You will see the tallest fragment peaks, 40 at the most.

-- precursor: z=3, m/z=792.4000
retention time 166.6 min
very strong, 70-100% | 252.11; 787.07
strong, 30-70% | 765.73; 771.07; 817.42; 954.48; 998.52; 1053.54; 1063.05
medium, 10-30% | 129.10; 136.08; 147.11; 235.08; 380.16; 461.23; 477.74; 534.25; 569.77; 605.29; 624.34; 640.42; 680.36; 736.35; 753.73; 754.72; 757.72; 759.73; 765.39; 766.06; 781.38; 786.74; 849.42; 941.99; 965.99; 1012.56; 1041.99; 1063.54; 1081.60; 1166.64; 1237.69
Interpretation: NHQNEIIAM[Oxidation]AALVHHSFALDK
Confidence: very high
Other contenders: -
Chemical formula: C104H163N31O31S
Precursor mass error: -3.0 ppm
Explained intensity: 54%
Backbone bonds with an ion: 12 of 20
Protein match: DNA polymerase alpha catalytic subunit (POLA1, P09884)
Protein positions: 552-572
Precursor neutral mass: 2374.178 Da
Peak labels:
  147.11 y1+
  680.36 y6+
  817.42 y7+
  954.48 y8+
  477.74 y8++
  1053.54 y9+
  1166.64 y10+
  998.52 y18++
  252.11 b2+
  380.16 b3+
  736.35 b6+
  849.42 b7+
  534.25 b9++
  569.77 b10++
  605.29 b11++
  129.10 y1-H2O+
  235.08 b2-NH3+
  771.07 parent-CH4SO+++
  786.74 parent-NH3+++

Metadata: The material is from Homo sapiens. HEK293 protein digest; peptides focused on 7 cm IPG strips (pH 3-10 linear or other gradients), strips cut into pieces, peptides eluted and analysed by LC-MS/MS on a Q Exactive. Protein cleavage by trypsin. Fragmentation | HCD.